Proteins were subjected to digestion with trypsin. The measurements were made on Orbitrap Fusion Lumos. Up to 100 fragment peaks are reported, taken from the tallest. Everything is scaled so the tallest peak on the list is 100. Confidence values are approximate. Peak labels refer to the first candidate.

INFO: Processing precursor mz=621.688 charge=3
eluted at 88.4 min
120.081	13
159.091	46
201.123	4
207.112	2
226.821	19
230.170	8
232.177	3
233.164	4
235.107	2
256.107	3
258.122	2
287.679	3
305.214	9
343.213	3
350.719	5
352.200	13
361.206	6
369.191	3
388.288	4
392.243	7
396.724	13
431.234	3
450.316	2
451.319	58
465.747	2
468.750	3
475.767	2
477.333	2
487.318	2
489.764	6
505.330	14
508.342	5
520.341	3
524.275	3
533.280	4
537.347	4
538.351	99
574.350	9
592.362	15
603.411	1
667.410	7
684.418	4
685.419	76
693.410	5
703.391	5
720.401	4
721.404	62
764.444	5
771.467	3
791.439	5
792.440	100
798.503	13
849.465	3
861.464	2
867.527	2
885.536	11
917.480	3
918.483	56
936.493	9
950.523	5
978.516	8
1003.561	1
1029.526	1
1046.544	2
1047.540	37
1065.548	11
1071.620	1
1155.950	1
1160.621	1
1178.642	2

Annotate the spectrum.
451.32 y1; 538.35 y2; 685.42 y3; 343.21 y3²⁺; 798.50 y4; 885.54 y5; 1071.62 y6; 392.24 b1; 505.33 b2; 592.36 b3; 721.40 b4; 792.44 b5; 978.52 b6; 1065.55 b7; 1178.64 b8; 520.34 y2-H2O; 667.41 y3-H2O; 867.53 y5-H2O; 487.32 b2-H2O; 574.35 b3-H2O; 703.39 b4-H2O; 1047.54 b7-H2O; 1160.62 b8-H2O; 477.33 a2; 693.41 a4; 764.44 a5; 950.52 a6; 201.12 int. LS; 207.11 int. FS-CO; 235.11 int. FS; 258.12 int. AW; 120.08 Imm-F; 159.09 Imm-W; 305.21 cleaved tag

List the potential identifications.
{"[TMTpro]-SLSEAWSLFSK[TMTpro]": "secure"}

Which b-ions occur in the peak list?
b1, b2, b3, b4, b5, b6, b7 and b8.

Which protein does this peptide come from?
Conserved Two-component response regulator (Bd3451, Q6MHT7), residues 32 to 42.

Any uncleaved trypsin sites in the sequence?
Zero.